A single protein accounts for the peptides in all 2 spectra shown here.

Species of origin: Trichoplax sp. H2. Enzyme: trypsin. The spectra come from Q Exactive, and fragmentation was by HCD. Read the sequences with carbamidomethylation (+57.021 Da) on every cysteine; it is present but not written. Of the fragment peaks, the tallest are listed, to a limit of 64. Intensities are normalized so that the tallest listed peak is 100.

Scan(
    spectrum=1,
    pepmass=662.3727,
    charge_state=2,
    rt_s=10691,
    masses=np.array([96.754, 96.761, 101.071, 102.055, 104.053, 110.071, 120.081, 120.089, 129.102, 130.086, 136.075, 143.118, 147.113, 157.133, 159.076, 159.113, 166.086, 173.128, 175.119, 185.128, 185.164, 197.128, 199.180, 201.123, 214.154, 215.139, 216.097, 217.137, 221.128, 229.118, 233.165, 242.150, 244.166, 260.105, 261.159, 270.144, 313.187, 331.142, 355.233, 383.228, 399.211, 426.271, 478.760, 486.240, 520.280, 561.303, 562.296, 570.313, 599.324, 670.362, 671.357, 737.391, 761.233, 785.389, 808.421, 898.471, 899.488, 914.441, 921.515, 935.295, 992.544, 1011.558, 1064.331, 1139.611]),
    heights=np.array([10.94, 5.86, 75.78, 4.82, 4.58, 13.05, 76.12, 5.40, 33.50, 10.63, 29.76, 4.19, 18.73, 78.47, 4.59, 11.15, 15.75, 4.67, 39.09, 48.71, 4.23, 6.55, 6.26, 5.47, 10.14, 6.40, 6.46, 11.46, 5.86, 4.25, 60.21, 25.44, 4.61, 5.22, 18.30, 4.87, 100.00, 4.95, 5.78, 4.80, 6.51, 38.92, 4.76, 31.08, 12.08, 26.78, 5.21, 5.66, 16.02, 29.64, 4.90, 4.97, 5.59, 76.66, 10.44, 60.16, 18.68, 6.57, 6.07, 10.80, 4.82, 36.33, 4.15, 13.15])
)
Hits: {"AIQLIDALSSHR": "confident, 99%"}
Peak annotations: imm. Q 101.071, imm. H 110.071, a2 157.133, int LS-CO 173.128, y1 175.119, b2 185.128, int LS 201.123, int IQ-CO 214.154, int ID 229.118, int IQ 242.150, b3 313.187, int IQL 355.233, y3 399.211, b4 426.271, y4 486.240, y10-H2O++ 561.303, y10++ 570.313, y5 599.324, y6 670.362, y7 785.389, y8 898.471, y9 1011.558, y10 1139.611

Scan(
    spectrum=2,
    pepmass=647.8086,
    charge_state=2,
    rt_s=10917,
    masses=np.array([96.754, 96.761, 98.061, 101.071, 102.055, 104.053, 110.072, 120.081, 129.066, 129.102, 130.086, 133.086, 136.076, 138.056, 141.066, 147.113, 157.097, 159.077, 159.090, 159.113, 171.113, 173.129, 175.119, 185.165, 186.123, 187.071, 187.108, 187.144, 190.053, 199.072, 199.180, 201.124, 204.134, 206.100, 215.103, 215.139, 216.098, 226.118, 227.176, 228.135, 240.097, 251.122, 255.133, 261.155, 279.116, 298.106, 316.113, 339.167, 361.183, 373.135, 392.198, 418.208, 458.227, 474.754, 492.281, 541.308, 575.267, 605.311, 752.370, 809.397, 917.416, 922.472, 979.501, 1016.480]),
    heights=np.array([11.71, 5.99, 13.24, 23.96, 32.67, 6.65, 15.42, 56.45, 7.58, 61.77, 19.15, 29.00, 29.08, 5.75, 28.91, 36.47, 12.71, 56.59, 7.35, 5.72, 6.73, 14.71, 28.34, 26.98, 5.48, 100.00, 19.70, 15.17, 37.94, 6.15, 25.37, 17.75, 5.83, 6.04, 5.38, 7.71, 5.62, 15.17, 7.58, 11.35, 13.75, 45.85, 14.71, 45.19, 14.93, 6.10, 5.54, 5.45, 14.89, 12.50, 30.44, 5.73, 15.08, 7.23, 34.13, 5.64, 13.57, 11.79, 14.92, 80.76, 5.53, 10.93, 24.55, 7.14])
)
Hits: {"GEEGLGFNVMGGK": "confident, 99%"}
Peak annotations: imm. E 102.055, imm. M 104.053, imm. F 120.081, y1-H2O 129.102, y1-NH3 130.086, y1 147.113, a2 159.077, int GL 171.113, y2-H2O 186.123, b2 187.071, y2-NH3 187.108, y2 204.134, int GLG 228.135, y3 261.155, b3-H2O 298.106, b3 316.113, b4 373.135, y4 392.198, int GFNV 418.208, y6 605.311, y7 752.370, y8 809.397, y9 922.472, y10 979.501

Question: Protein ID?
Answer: Protein lin-7 homolog B (TRIADDRAFT_61629, B3SBI5, Trichoplax adhaerens).

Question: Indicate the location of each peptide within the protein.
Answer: AIQLIDALSSHR (9-20), GEEGLGFNVMGGK (92-104).

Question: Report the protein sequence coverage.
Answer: Coverage by residue: 25 of 186 (13%).